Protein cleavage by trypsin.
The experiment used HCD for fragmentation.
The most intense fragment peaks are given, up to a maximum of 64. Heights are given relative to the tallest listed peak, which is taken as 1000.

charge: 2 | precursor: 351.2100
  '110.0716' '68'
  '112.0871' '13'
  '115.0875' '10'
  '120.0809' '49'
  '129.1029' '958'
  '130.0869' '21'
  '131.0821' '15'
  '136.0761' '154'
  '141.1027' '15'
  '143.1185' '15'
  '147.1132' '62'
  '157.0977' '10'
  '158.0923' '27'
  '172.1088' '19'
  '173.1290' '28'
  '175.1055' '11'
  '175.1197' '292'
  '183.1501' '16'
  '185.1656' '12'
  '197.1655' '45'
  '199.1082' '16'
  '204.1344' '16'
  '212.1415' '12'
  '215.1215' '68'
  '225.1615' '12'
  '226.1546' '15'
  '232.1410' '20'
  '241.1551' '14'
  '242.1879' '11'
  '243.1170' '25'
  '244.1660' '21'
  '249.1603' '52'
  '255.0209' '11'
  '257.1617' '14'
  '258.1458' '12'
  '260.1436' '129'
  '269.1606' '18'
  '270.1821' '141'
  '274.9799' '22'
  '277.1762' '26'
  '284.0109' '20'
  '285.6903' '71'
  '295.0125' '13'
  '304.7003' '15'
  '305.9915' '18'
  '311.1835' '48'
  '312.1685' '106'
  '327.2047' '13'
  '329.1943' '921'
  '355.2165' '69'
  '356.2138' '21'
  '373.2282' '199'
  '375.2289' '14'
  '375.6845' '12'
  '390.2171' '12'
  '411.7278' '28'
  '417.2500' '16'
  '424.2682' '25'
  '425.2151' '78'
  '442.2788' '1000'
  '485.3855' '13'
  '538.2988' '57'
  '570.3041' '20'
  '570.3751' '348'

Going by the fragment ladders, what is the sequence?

With m/z 351.2100 and charge 2+, the precursor has a neutral mass of 700.405 Da.

y series read C-terminus first; origin at water plus a proton (19.018):
y1 175.1197: +156.1019 = R
y2 232.1410: +57.0213 = G
y3 329.1943: +97.0533 = P
y4 442.2788: +113.0845 = L/I
y5 570.3751: +128.0963 = K
Taking the last y ion from MH+ leaves 131.04 = M

For the b series, read from the N-terminus and start from a proton (1.007):
b2 260.1436: +259.1363 = a gap that fits K + M (order open)
b3 373.2282: +113.0846 = L/I
Gap between the last b ion and the whole peptide (MH+, less water): 310.17 = a gap (residues unknown)

So the match is MKLPGR, and its mass works out to 700.405 Da. Note that the steps do not separate L from I.

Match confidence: 0.90
What each peak is: 175.1197 (y1 +R); 232.1410 (y2 +G); 329.1943 (y3 +P); 442.2788 (y4 +L); 570.3751 (y5 +K); 285.6903 (y5++); 260.1436 (b2 +MK); 373.2282 (b3 +L); 158.0923 (y1-NH3); 311.1835 (y3-H2O); 312.1685 (y3-NH3); 424.2682 (y4-H2O); 277.1762 (y5-NH3++); 243.1170 (b2-NH3); 355.2165 (b3-H2O); 242.1879 (internal KL); 112.0871 (immonium R-NH3)